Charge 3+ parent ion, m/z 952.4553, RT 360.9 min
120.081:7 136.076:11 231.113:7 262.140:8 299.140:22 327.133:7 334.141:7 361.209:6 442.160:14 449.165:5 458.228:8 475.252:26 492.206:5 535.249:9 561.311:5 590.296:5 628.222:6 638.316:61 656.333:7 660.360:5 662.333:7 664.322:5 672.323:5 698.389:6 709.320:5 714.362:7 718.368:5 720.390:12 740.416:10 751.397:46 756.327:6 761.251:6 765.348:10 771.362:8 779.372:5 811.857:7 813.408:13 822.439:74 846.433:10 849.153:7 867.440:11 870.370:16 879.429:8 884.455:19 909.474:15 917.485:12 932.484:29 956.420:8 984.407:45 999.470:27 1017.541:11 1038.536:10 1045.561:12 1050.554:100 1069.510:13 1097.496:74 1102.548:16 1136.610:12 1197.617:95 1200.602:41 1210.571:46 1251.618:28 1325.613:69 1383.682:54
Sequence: YYDADKNNLIDFGEFVEALYNVDK (confident)
Modifications: none | Theoretical neutral mass: 2854.3338 Da | Mass error: +3.6 ppm | Cleavages seen: 19 of 23 | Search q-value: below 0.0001 | Protein's organism: Toxoplasma gondii
Peak identities: y9 at 1050.554, y10 at 1197.617, b9 at 1097.496, y7 at 822.439, b11 at 1325.613, y5 at 638.316, y12 at 1383.682, y6 at 751.397, b10 at 1210.571, b8 at 984.407, y4 at 475.252, a2 at 299.140, b7 at 870.370, b3 at 442.160, imm(Y) at 136.076, b13++ at 765.348, y4-NH3 at 458.228, y2 at 262.140, imm(F) at 120.081, int. FGE at 334.141, b2 at 327.133, y3 at 361.209, b6 at 756.327, b5 at 628.222, y10-H2O++ at 590.296, int. DFGE at 449.165

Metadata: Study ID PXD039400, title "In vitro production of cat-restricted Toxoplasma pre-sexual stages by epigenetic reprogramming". The study's record names Homo sapiens and Toxoplasma gondii RH. The sample: strain: RH AP2XII-1 mAID / AP2XI-2 mAID; material: infected human foreskin fibroblast cells; genotype: AP2XII-1 and AP2XI-2 conditional double knockdown (auxin-inducible degron); treatment: indole-3-acetic acid (AP2 depletion); time: 48 h; medium: DMEM with 10% fetal bovine serum. The peptides result from digestion with trypsin. Data acquired on Q Exactive HF.